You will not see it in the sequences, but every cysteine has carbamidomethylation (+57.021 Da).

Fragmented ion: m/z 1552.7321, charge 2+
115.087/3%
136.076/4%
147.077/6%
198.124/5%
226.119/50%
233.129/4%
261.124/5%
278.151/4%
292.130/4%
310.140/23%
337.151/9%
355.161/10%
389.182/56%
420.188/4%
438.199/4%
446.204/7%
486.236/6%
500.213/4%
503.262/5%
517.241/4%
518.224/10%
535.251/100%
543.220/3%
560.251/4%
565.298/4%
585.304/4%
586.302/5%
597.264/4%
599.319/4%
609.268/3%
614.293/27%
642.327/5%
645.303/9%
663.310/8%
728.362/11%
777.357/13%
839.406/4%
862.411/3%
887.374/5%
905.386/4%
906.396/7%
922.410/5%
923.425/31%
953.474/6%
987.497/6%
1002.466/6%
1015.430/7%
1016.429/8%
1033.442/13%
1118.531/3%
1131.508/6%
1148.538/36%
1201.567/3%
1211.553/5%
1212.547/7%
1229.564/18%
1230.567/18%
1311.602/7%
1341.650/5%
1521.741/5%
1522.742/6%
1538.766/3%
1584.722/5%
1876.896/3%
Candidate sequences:
1. FGYGYGPYQPVPEQPLYPQPYQPQYQ (very likely, 90%)
Mods: none
Formula: C150H198N32O41
Precursor mass error: +3.4 ppm
Matched intensity: 86%
Bond coverage: 12 of 25
Protein: Statherin (STATH, P02808)
Protein positions: 33-58
Taxon: Homo sapiens
Observed mass: 3103.450 Da
Stretches of unproven order: F1-Y8, P10-V11, P12-Q14, P15-L16, P18-Q19, P20-Y21
Interpreted peaks: 147.077: y1 | 310.140: y2 | 438.199: y3 | 535.251: y4 | 663.310: y5 | 923.425: y7 | 1148.538: y9 | 1311.602: y10 | 1521.741: y12 | 905.386: b8 | 1033.442: b9 | 1229.564: b11 | 292.130: y2-18 | 420.188: y3-18 | 517.241: y4-18 | 518.224: y4-17 | 906.396: y7-17 | 1131.508: y9-17 | 887.374: b8-18 | 1015.430: b9-18 | 1211.553: b11-18 | 1212.547: b11-17 | 1201.567: a11 | 198.124: QP-28 internal | 226.119: QP internal | 233.129: PY-28 internal | 261.124: PY internal | 337.151: PEQ-18 internal | 355.161: PEQ internal | 389.182: PYQ internal | 446.204: GPYQ internal | 486.236: PYQP internal | 565.298: PEQPL internal | 585.304: PYQPV internal | 599.319: PLYPQ internal | 614.293: PQPYQ internal | 728.362: PEQPLY internal | 777.357: PYQPQY internal | 136.076: immonium Y | 1016.429: b9-18 M+1 | 1230.567: b11 M+1 | 1522.742: y12 M+1

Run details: Derived from Homo sapiens. Conditions of this sample: material: stimulated saliva; extract: LysC and trypsin digest; method: nano-LC C18 reversed phase, Q Exactive HF, top12 DDA HCD. The spectra were recorded with HCD fragmentation.